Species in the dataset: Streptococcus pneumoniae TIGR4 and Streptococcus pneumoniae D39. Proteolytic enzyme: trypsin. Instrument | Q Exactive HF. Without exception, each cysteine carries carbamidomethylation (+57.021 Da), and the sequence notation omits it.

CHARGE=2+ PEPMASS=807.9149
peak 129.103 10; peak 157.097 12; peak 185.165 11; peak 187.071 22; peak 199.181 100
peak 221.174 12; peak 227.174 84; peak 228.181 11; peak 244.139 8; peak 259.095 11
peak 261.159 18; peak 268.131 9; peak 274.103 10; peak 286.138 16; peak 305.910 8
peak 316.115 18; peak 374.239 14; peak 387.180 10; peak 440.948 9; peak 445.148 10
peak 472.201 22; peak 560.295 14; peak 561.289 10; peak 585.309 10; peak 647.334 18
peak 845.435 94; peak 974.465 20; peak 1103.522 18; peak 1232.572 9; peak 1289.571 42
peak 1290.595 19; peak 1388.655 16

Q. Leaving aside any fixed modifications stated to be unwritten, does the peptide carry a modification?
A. No modifications to list.

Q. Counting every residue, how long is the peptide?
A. Number of residues: 15.

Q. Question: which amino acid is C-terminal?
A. K = lysine.

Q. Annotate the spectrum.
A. {"261.159": "y2", "374.239": "y3", "560.295": "y5", "647.334": "y6", "845.435": "y8", "974.465": "y9", "1103.522": "y10", "1232.572": "y11", "1289.571": "y12", "1388.655": "y13", "227.174": "b2", "129.103": "y1-18", "199.181": "a2", "157.097": "internal VG", "187.071": "internal GE", "268.131": "internal VGE-18", "274.103": "internal SGE", "286.138": "internal VGE", "316.115": "internal GEE", "472.201": "internal PTSGE"}

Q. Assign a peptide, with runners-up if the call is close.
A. ILVGEEEPTSGEINK, high, 99%

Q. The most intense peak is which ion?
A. m/z 199.181 = a2; the first 2 residues (IL), charge 1+, minus CO.

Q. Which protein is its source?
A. ABC transporter, ATP-binding protein (SPD_0998, A0A0H2ZQ80, Streptococcus pneumoniae), residues 48 to 62.